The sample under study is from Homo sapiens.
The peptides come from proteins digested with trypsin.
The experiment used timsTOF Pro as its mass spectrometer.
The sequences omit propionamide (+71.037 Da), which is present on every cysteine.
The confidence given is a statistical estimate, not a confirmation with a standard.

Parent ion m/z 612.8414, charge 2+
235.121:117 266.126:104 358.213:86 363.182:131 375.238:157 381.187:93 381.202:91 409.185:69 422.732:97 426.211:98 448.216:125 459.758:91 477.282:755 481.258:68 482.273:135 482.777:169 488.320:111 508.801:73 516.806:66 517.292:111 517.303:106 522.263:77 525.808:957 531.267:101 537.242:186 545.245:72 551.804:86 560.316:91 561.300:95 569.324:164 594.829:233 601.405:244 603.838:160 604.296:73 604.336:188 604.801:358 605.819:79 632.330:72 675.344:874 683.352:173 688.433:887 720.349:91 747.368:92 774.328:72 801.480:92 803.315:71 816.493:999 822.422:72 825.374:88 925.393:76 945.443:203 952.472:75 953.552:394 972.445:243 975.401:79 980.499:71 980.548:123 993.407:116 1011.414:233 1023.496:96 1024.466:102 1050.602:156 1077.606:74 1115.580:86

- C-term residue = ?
  R (arginine).

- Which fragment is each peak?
  * 375.24 = y3
* 488.32 = y4
* 601.41 = y5
* 688.43 = y6
* 816.49 = y7
* 953.55 = y8
* 477.28 = y8^2
* 1050.60 = y9
* 525.81 = y9^2
* 569.32 = y10^2
* 409.19 = b4
* 537.24 = b5
* 358.21 = y3-NH3
* 516.81 = y9-H2O^2
* 517.29 = y9-NH3^2
* 560.32 = y10-H2O^2
* 381.19 = a4
* 603.84 = prec-H2O^2
* 235.12 = int(PH)
* 266.13 = int(HQ)
* 604.34 = prec-H2O^2+i

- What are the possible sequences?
  1. SSPHQSLLSIR: confident

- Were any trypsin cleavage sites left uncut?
  No, none.

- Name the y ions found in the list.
  y3, y4, y5, y6, y7, y8, y9 and y10.

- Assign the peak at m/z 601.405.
  The peak at m/z 601.405 is the ion y5, which here means the last 5 residues (LLSIR), charge 1+.

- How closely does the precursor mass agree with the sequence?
  Expected m/z 612.8384; deviation +4.9 ppm.